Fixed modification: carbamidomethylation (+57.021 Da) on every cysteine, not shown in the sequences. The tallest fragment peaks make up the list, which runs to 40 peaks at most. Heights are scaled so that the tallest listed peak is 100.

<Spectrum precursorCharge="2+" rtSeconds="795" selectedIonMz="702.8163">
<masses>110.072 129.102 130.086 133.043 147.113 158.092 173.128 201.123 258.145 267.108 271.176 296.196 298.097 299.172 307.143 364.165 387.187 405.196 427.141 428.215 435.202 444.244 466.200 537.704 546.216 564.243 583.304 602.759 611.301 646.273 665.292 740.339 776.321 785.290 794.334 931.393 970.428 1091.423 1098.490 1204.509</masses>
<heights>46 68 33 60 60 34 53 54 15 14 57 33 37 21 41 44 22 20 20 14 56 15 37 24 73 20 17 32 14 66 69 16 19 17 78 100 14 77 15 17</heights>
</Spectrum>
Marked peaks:
| m/z | ion |
|---|---|
| 110.07 | imm H |
| 129.10 | y1-H2O+ |
| 130.09 | y1-NH3+ |
| 133.04 | imm C(cam) |
| 147.11 | y1+ |
| 173.13 | a2+ |
| 201.12 | b2+ |
| 267.11 | internal-HE |
| 296.20 | b3-H2O+ |
| 298.10 | internal-CH |
| 307.14 | y2+ |
| 364.17 | y3+ |
| 427.14 | internal-CHE |
| 435.20 | y4+ |
| 466.20 | y8++ |
| 537.70 | y9-NH3++ |
| 546.22 | y9++ |
| 564.24 | y5+ |
| 583.30 | a5+ |
| 602.76 | y10++ |
| 611.30 | b5+ |
| 646.27 | y11++ |
| 665.29 | y6+ |
| 740.34 | b6+ |
| 776.32 | y7-H2O+ |
| 794.33 | y7+ |
| 931.39 | y8+ |
| 970.43 | b8+ |
| 1091.42 | y9+ |
| 1098.49 | b10+ |
| 1204.51 | y10+ |
ID: ISICHETEAGCK 99%
PTMs: only the fixed ones; Bonds covered: 11 of 11

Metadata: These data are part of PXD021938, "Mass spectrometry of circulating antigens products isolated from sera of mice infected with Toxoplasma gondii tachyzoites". Sample conditions: organism: Mus musculus infected with Toxoplasma gondii; material: serum; treatment: infection with T. gondii RH tachyzoites; time: 60 h post-infection; extract: immunoprecipitation with anti-ESA mouse serum, SDS-PAGE. The digesting enzyme was trypsin. Measured on Q Exactive HF.